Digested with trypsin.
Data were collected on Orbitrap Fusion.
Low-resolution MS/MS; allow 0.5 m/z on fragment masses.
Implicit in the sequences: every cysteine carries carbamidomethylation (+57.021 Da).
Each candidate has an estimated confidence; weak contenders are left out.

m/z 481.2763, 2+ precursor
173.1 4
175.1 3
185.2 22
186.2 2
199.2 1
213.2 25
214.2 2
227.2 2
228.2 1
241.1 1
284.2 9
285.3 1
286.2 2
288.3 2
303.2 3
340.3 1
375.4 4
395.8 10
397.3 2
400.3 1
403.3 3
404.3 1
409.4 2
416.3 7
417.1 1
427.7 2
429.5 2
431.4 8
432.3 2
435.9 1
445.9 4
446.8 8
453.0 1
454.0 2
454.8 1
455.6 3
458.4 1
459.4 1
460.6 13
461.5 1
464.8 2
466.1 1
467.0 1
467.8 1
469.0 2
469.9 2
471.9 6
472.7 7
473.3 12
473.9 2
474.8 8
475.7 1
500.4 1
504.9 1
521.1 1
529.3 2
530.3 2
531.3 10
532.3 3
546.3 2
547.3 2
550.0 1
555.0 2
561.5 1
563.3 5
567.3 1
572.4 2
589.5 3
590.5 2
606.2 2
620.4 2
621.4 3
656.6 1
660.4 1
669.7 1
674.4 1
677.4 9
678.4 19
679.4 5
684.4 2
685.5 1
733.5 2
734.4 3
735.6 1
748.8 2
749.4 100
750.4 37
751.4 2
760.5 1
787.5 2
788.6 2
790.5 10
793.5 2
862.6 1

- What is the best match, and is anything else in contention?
  VIAFDQLR
Estimated confidence: 99%
Lower-ranked matches: nothing close

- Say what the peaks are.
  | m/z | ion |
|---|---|
| 175.1 | y1 |
| 288.3 | y2 |
| 416.3 | y3 |
| 531.3 | y4 |
| 678.4 | y5 |
| 749.4 | y6 |
| 375.4 | y6^2 |
| 213.2 | b2 |
| 284.2 | b3 |
| 431.4 | b4 |
| 546.3 | b5 |
| 185.2 | a2 |
| 403.3 | a4 |
| 417.1 | y3 13C |
| 432.3 | b4 13C |
| 532.3 | y4 13C |
| 679.4 | y5 13C |
| 750.4 | y6 13C |

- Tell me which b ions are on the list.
  b2, b3, b4 and b5.

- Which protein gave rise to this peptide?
  Anthranilate synthase component 1 (trpE, A0ABT5UJD0), residues 157 to 164.

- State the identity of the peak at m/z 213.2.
  You are looking at b2 at m/z 213.2, which corresponds to the first 2 residues (VI), charge 1+.

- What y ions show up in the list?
  y1, y2, y3, y4, y5 and y6.